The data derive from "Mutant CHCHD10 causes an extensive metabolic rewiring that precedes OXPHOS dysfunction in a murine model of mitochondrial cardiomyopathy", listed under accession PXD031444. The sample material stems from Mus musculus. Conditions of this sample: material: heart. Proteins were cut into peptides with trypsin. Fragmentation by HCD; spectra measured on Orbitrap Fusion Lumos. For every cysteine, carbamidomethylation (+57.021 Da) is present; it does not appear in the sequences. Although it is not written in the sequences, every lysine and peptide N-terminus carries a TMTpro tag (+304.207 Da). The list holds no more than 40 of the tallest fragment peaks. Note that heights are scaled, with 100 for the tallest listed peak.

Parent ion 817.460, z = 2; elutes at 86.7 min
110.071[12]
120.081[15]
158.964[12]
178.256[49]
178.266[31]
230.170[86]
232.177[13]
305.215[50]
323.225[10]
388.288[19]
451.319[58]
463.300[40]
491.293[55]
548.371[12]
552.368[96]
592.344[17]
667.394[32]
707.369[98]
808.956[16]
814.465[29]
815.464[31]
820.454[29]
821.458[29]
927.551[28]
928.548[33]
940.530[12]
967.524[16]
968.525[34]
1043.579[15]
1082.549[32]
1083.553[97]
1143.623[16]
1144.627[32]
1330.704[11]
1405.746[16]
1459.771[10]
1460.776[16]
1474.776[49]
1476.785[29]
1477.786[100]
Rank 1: WTDLFDTK
Certainty: almost certain
Other contenders: none
Mods: only the fixed ones
Molecular formula: C64[13C]14H118N12[15N]4O21
Monoisotopic mass: 1632.9009 Da
Organism: Mus musculus
Neutral mass: 1632.905 Da
Order not fixed by the main ion series: none
Assigned peaks: 451.32: y1, 552.37: y2, 667.39: y3, 814.47: y4, 927.55: y5, 1143.62: y7, 491.29: b1, 592.34: b2, 707.37: b3, 820.45: b4, 967.52: b5, 1082.55: b6, 463.30: a1, 120.08: imm. F, 305.22: whole tag, 821.46: b4 isotope, 928.55: y5 isotope